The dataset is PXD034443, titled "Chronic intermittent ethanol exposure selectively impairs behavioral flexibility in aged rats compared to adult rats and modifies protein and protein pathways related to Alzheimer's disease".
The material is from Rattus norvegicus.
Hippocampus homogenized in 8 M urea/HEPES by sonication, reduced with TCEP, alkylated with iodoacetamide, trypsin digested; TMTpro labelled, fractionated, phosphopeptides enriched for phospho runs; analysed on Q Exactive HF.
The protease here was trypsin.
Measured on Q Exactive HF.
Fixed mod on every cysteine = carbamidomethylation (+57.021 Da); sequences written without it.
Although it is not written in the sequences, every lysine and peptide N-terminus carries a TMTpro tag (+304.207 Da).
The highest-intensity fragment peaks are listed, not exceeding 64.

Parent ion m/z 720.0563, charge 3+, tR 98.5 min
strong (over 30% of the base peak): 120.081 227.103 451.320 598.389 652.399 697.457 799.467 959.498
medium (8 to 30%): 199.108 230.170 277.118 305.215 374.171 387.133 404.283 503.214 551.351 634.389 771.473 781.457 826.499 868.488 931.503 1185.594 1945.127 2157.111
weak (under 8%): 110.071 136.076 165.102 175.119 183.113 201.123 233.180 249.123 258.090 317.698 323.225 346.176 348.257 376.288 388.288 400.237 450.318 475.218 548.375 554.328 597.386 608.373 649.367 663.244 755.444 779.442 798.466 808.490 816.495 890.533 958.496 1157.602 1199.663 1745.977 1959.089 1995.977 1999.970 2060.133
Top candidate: VFTFCPEFEVFK
ID confidence: secure
Modifications: only the fixed ones | Chemical formula: C92[13C]14H154N16[15N]4O25S | Precursor error: +0.2 ppm | Matched intensity: 81% | Source protein: Oxidation resistance protein 1 (Oxr1, Q4V8B0) | Residues: 762-773 | Taxon: Rattus norvegicus | Observed mass: 2157.147 Da | Termini: one end was not made by the enzyme
Explained peaks:
  451.320 y1
  598.389 y2
  697.457 y3
  826.499 y4
  1199.663 y7
  404.283 b1
  551.351 b2
  652.399 b3
  799.467 b4
  959.498 b5
  1185.594 b7
  808.490 y4-H2O
  634.389 b3-H2O
  781.457 b4-H2O
  376.288 a1
  771.473 a4
  931.503 a5
  1157.602 a7
  199.108 PE-CO internal
  227.103 PE internal
  249.123 FT internal
  258.090 CP internal
  277.118 EF internal
  374.171 PEF internal
  387.133 CPE internal
  503.214 PEFE internal
  120.081 Imm-F
  305.215 whole tag